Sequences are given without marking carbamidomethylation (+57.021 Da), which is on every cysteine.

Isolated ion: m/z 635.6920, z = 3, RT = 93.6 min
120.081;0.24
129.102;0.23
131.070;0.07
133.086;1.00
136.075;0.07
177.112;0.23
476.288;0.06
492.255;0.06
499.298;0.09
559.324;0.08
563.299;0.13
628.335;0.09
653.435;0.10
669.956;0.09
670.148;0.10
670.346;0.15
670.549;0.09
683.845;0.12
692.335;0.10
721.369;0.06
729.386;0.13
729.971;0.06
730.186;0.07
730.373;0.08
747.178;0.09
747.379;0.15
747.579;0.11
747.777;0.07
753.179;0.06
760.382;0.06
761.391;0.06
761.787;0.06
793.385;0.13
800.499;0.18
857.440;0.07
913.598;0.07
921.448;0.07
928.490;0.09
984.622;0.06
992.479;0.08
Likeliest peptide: KILLANFLAQTEALM[+15.9949]RG - confident, 99%
Elemental formula: C85H145N23O24S; Theoretical neutral mass: 1904.0554 Da; Cleavages seen: 9 of 16; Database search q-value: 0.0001; Protein match: Glucose-6-phosphate isomerase (GPI, P06744); Residues: 423-439; Measured neutral mass: 1904.054 Da; Residues the ladder does not order: K1-A5, L14-G17
Ions assigned:
* 120.081 = Imm-F
* 492.255 = y4
* 499.298 = y5-CH4SO
* 563.299 = y5
* 653.435 = b6
* 683.845 = y12^2
* 692.335 = y6
* 729.386 = y7-CH4SO
* 793.385 = y7
* 800.499 = b7
* 857.440 = y8-CH4SO
* 913.598 = b8
* 921.448 = y8
* 984.622 = b9
* 992.479 = y9

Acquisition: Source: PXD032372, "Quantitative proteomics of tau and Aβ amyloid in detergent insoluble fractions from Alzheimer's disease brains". Organism: Homo sapiens. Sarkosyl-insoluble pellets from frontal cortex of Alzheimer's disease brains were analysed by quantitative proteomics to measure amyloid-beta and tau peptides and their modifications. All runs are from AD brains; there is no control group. Sample conditions: material: frontal cortex; clinical group: Alzheimer's disease. Digestion protease: Lys-N. The measurements used Orbitrap Eclipse as the mass spectrometer and HCD for fragmentation.